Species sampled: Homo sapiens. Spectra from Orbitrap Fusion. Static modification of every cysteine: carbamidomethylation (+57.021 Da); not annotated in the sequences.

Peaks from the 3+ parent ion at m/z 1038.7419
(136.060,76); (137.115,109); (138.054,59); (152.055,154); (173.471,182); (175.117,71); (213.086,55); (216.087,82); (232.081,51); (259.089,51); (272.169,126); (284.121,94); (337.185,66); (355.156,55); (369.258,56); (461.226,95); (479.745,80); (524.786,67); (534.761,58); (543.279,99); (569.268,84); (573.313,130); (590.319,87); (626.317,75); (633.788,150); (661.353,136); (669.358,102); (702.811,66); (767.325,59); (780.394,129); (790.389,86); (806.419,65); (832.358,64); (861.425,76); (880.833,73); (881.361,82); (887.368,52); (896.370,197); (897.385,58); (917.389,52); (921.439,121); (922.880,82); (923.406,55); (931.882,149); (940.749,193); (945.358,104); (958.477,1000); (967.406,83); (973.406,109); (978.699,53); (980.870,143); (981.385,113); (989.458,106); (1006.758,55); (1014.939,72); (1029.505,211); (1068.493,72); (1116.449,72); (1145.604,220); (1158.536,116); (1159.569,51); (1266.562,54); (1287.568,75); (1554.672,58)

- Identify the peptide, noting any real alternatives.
  RVIGQDHDFS[+79.9663]ES[+79.9663]S[+79.9663]EEEAPAEASSGALR
ID confidence: 0.99

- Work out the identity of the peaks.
  958.477 → y10
1029.505 → y11
633.788 → b11-H3PO4++
661.353 → y7
921.439 → b8
1158.536 → y12
669.358 → b6
461.226 → b8++
590.319 → y6
790.389 → y8
569.268 → b10-H3PO4++
479.745 → y10++
861.425 → y9
1287.568 → y13
1068.493 → b9
175.117 → y1
806.419 → b7
534.761 → b9++
369.258 → b3
1266.562 → b11-H3PO4
259.089 → int EE

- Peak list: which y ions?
  y1, y6, y7, y8, y9, y10, y11, y12 and y13.

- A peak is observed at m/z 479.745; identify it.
  The identity of the m/z 479.745 peak is y10++: the last 10 residues (PAEASSGALR), charge 2+.